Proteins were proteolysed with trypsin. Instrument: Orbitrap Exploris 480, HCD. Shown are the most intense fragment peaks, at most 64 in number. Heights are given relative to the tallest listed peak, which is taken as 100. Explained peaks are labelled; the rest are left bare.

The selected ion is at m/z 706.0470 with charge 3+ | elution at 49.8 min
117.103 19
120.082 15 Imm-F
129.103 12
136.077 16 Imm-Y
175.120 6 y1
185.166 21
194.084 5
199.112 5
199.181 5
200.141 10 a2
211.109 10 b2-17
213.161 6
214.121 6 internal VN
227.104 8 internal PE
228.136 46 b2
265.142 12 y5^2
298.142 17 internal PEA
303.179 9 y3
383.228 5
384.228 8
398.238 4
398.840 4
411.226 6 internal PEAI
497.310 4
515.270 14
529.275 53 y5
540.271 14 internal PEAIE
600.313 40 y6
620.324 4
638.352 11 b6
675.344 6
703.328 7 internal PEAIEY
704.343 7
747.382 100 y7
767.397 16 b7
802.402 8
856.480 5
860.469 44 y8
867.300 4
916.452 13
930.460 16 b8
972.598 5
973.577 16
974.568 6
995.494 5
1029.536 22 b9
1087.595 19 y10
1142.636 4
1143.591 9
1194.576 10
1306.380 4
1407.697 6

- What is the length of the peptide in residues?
  Its length is 19 residues.

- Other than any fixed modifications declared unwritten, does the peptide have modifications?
  Modifications to report: none.

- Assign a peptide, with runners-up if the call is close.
    VQPEAIEYVNLLFAPEAGR (almost certain, 99%)